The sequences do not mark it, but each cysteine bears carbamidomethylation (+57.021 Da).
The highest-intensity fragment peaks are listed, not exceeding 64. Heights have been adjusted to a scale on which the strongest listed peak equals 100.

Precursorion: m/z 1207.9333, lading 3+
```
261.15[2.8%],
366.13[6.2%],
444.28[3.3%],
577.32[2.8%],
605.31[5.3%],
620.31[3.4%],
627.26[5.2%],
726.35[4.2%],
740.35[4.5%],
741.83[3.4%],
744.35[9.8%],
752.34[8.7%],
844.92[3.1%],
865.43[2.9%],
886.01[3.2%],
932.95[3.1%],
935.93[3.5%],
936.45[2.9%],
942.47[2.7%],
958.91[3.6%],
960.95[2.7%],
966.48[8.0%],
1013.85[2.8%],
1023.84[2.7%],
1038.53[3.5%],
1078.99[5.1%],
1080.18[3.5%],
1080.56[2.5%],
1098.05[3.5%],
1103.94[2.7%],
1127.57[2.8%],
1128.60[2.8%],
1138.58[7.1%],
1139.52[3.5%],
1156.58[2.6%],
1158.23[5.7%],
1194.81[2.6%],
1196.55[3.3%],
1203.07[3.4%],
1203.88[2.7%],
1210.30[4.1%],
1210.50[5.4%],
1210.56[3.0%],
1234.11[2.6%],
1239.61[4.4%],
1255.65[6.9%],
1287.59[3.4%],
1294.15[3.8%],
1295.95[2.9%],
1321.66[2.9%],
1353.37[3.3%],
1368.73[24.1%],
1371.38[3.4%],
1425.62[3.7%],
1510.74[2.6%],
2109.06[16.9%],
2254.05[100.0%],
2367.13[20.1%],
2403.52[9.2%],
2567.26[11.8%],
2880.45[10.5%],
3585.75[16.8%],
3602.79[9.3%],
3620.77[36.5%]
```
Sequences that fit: {"LDVGSNSAPTLTVLPPSSEELSSTTTATLM(+15.99)CLANK": "high"}
PTMs: oxidation on M30
Elemental formula: C152H257N39O58S2
Share of listed intensity explained: 52%
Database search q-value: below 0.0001
Precursor neutral mass: 3620.778 Da
Order not shown by the fragments: L1-A8, P9-T10, P16-T24, T26-A27, C31-A33, N34-K35
Fragment assignments:
261.15	y(2)
605.31	y(5)
752.34	y(6)
865.43	y(7)
966.48	y(8)
1138.58	y(10)
1239.61	y(11)
620.31	y(11)(2+)
1078.99	y(20)(2+)
2254.05	y(21)
2367.13	y(22)
2567.26	y(24)
744.35	b(8)
942.47	b(10)
1156.58	b(12)
1255.65	b(13)
1368.73	b(14)
726.35	b(8)-18
1038.53	b(11)-17
1128.60	a(12)
627.26	int PPSSEE

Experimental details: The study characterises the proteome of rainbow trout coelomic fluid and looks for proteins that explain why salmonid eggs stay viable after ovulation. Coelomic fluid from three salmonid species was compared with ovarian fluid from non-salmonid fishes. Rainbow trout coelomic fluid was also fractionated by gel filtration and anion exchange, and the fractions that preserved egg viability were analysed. The digesting enzyme was trypsin. Instrument used: timsTOF Pro.